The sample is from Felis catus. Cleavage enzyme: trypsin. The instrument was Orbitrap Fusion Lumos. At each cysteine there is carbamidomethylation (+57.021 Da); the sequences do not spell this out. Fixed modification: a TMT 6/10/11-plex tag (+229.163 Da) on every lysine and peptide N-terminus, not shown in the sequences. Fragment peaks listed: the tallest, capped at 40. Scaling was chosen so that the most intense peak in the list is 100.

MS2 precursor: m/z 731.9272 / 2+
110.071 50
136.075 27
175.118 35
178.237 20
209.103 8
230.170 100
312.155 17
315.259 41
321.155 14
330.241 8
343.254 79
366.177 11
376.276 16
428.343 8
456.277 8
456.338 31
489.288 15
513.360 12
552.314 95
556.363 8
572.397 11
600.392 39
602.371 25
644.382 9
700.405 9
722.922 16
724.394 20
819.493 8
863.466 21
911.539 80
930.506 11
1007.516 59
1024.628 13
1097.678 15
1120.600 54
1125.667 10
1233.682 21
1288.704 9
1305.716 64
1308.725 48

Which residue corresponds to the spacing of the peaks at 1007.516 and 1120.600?
The distance between the peaks is 113.084, which fits the residue mass of leucine or isoleucine (L/I), 113.084.

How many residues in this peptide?
The peptide has 11 residues.

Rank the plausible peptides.
- LIGSPVDLTYR (prob. 99%)

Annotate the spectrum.
immonium Y 136.075, y1 175.118, cleaved tag 230.170, internal PVD 312.155, a1 315.259, y2-NH3 321.155, b1 343.254, a2 428.343, b2 456.338, b3 513.360, y4 552.314, a4 572.397, b4 600.392, precursor-H2O^2 722.922, y7 863.466, b7 911.539, y9 1007.516, b8 1024.628, a9 1097.678, y10 1120.600, b9 1125.667

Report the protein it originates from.
NADH-ubiquinone oxidoreductase 75 kDa subunit, mitochondrial (NDUFS1, A0ABI7ZB33), residues 395 to 405.

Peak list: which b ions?
b1, b2, b3, b4, b7, b8 and b9.

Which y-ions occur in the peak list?
y1, y4, y7, y9 and y10.